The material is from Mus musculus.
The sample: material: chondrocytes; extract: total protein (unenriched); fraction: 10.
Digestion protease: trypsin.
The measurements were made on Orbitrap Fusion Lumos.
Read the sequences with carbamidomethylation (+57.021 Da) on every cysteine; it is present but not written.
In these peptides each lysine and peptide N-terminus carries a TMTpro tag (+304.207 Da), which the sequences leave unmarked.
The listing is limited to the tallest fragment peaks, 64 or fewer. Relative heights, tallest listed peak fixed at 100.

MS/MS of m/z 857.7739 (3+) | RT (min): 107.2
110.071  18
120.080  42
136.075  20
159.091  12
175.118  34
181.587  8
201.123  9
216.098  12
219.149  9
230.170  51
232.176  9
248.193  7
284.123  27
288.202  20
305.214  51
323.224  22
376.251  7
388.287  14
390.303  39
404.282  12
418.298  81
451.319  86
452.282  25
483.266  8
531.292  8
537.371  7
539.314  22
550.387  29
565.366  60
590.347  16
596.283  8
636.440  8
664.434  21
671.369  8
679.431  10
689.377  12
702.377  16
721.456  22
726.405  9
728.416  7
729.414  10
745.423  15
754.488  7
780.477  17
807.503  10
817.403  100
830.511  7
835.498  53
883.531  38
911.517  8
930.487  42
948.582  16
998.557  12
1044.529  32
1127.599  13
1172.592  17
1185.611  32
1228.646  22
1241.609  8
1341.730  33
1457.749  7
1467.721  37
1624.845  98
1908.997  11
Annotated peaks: 817.403 [b4] | 451.319 [y1] | 305.214 [tag ion] | 120.080 [immonium F] | 930.487 [b5] | 1044.529 [b6] | 550.387 [y2] | 452.282 [b1] | 539.314 [b2] | 136.075 [immonium Y] | 780.477 [y4] | 1172.592 [b7] | 702.377 [b3] | 679.431 [y3] | 911.517 [y5]
Sequences that fit: {"FSYDLNQCISQMTEVK": "confident"}
Mods: only the fixed ones; Molecular formula: C100[13C]14H181N23[15N]4O35S2; Error: -0.3 ppm; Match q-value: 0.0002; Source protein: Golgi membrane protein 1 (Golm1, Q91XA2); Location: 152-167; Taxon: Mus musculus; Neutral mass: 2570.300 Da
Further peaks fit a co-eluting peptide: LFVGNLPADITEDEFKR (3+), giving 175.118 [y1] | 565.366 [b2] | 664.434 [b3] | 721.456 [b4] | 754.488 [y3] | 835.498 [b5] | 883.531 [y4] | 948.582 [b6] | 998.557 [y5] | 1127.599 [y6] | 1228.646 [y7] | 1341.730 [y8] | 1624.845 [y11] | 1908.997 [y14]